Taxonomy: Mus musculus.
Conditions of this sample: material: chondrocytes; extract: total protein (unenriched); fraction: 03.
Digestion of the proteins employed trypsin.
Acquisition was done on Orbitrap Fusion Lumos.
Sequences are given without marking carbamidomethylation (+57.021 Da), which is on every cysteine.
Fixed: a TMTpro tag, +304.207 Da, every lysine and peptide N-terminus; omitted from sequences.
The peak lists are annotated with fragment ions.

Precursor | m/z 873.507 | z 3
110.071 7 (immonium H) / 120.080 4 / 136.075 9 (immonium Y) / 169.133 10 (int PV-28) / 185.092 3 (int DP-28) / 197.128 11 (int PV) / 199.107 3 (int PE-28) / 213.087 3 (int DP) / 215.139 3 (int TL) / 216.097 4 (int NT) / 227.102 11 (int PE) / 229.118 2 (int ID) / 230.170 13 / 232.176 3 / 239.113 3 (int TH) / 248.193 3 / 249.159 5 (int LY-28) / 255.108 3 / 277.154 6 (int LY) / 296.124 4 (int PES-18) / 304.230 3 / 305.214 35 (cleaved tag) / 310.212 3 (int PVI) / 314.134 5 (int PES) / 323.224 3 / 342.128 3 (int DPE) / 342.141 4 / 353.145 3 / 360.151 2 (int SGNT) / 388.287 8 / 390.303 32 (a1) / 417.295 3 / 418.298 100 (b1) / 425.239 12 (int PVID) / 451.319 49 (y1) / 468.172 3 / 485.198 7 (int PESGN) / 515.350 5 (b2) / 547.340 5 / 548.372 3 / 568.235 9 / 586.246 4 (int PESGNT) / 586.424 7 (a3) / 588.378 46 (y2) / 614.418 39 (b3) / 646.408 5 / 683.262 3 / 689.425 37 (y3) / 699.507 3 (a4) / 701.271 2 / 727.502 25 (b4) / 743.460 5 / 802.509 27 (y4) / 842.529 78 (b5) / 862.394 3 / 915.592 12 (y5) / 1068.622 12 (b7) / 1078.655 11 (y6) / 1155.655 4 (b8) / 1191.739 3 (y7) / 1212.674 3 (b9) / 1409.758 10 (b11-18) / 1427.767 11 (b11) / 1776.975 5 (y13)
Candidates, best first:
1) LPVIDPESGNTLYILTHK (prob. 0.99)
Modifications: only the fixed ones; Calculated mass: 2617.4976 Da; Intensity explained: 88%; From protein: 5'-AMP-activated protein kinase subunit gamma-1 (Prkag1, O54950); Order not shown by the fragments: P6-E7, N10-T11